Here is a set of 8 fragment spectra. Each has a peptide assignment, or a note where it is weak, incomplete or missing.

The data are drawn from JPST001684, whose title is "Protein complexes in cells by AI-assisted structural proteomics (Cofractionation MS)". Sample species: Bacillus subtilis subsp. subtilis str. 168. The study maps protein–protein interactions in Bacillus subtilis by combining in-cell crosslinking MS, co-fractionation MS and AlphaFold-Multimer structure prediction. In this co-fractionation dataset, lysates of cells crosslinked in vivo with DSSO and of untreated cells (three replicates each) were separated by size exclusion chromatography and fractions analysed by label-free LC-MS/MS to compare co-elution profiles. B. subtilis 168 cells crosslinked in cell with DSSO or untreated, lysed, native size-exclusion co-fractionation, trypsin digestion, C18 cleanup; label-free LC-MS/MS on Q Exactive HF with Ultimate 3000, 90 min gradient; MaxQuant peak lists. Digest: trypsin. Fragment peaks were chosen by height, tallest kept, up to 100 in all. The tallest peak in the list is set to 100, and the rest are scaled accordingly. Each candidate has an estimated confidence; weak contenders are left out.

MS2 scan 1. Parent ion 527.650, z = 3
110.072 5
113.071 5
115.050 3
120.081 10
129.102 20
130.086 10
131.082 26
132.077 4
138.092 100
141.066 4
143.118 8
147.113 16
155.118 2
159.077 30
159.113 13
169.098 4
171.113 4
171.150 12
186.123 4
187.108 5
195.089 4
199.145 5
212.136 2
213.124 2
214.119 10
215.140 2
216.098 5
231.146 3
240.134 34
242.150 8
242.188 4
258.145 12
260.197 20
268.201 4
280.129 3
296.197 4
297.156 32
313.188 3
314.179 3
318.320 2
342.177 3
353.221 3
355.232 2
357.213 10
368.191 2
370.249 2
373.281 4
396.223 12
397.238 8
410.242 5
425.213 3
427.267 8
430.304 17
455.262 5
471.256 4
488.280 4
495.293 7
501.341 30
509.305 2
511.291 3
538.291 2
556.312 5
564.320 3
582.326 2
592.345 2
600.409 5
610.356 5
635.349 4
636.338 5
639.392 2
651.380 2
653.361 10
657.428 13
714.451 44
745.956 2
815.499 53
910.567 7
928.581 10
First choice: NIK[+42.0106]QQAELIQILK, fair
What each peak is: 501.341 y4; 129.102 y1-H2O; 260.197 y2; 147.113 y1; 130.086 y1-NH3; 143.118 imm K(ac); 910.567 y8-NH3; 373.281 y3; 242.188 y2-H2O; 370.249 a3

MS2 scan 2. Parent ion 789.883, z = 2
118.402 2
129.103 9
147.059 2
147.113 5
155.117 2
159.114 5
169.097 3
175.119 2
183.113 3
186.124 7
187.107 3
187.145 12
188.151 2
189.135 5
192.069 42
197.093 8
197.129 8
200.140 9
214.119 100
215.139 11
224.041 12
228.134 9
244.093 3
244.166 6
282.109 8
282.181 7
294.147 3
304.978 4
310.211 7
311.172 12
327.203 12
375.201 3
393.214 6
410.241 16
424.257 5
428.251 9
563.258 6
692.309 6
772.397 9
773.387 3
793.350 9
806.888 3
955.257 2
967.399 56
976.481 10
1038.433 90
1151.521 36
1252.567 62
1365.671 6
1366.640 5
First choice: no reliable match

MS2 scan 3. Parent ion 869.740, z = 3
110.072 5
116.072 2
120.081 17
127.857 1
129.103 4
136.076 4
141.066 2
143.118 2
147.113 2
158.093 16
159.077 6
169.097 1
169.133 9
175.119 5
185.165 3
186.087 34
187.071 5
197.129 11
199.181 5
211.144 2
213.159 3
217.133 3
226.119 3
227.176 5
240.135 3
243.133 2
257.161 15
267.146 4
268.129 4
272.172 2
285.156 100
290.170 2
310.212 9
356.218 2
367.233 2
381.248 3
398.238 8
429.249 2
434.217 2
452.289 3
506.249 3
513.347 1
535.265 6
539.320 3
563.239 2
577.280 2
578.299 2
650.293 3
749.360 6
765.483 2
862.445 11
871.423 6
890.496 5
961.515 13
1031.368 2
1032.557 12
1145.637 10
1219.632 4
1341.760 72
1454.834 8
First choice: DAVDTSFTYNQQEFVIVDTAGMR, good
Explained intensity: 20% | Species: Bacillus subtilis
What each peak is: 120.081 imm F; 158.093 y1-NH3; 961.515 y9; 862.445 y8; 535.265 y5; 159.077 a2; 749.360 y7; 187.071 b2; 175.119 y1; 268.129 b3-H2O; 136.076 imm Y; 650.293 y6; 434.217 y4

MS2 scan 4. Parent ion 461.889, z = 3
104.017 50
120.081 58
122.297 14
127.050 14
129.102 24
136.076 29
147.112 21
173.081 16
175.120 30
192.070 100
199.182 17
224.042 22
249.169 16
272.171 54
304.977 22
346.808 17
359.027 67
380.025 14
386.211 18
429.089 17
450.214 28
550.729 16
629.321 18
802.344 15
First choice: KNGYYEIEDPR, fair
What each peak is: 272.171 y2; 175.120 y1; 136.076 imm Y; 629.321 y5

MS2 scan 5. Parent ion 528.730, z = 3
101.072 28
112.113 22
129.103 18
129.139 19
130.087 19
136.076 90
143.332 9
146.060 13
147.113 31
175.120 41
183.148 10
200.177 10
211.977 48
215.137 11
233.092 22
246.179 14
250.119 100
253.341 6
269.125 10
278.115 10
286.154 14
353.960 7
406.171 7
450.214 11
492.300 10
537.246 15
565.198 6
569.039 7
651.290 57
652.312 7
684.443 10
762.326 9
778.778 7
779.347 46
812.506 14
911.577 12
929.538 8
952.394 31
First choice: unidentified

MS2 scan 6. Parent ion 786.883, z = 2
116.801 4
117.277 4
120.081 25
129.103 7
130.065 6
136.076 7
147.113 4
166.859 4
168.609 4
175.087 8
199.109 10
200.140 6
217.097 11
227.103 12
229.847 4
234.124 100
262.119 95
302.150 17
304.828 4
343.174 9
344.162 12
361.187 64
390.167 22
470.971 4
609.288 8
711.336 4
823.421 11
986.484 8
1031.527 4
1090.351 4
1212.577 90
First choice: no confident match

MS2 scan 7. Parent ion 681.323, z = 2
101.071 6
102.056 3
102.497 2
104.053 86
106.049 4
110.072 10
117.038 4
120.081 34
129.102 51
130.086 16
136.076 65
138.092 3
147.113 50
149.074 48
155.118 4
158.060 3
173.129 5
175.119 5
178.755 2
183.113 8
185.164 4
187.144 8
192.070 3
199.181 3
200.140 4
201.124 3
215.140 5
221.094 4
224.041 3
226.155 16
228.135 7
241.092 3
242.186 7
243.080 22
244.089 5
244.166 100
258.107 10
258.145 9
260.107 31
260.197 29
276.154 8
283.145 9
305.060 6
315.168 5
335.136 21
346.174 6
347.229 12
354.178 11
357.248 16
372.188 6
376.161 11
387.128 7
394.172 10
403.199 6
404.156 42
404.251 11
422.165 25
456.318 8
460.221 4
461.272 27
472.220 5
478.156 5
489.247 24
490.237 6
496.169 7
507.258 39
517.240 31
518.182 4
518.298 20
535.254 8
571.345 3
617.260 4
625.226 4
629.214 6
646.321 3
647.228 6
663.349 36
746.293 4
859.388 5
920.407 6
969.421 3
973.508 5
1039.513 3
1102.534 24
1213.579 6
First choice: not identified

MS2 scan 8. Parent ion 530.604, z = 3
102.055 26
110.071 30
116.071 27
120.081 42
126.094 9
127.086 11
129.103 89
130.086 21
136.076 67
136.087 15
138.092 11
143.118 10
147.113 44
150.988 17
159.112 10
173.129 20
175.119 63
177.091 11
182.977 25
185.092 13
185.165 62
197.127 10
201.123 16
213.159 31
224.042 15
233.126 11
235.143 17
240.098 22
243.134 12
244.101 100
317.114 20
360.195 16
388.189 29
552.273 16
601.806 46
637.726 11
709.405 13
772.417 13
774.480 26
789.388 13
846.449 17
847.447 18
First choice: no confident match